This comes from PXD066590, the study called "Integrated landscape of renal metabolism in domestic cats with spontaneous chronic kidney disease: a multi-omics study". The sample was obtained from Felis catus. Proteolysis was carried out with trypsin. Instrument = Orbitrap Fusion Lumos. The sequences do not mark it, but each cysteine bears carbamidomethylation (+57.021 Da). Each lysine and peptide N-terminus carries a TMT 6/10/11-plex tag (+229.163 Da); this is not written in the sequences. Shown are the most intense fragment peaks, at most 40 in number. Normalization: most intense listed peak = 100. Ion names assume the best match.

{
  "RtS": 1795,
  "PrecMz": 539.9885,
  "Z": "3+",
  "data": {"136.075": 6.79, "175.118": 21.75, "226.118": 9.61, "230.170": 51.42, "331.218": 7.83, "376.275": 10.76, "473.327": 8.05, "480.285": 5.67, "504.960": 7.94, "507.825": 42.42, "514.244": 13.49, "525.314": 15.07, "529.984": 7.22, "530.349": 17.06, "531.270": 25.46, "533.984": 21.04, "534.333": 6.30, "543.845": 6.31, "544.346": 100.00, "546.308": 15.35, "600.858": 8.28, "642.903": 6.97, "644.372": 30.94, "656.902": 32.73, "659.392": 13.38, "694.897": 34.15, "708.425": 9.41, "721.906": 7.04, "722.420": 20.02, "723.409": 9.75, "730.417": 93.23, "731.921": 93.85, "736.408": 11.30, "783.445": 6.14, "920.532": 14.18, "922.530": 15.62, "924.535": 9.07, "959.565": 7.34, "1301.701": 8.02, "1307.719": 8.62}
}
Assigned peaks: y(1) (175.118), y(4) (531.270), y(6) (959.565), y(6) 2+ (480.285), y(9) 2+ (600.858), y(10) 2+ (644.372), b(1) (331.218), b(4) (546.308), b(5) (659.392), b(7) 2+ (544.346), b(9) 2+ (656.902), b(10) 2+ (722.420), y(4)-NH3 (514.244), precursor-H2O 3+ (533.984), int(PQ) (226.118), cleaved tag (230.170)
Likeliest peptide: TSGALAKPQMR (99%)
Elemental formula: C64[13C]8H126N18[15N]2O19S
Theoretical neutral mass: 1616.9438 Da
Error: -0.1 ppm
Matched intensity: 46%
Bond coverage: 7 of 10
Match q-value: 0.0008
Neutral mass: 1616.944 Da
Cleavage: one end was not made by the enzyme
Order not fixed by the main ion series: G3-A4, A6-K7, P8-Q9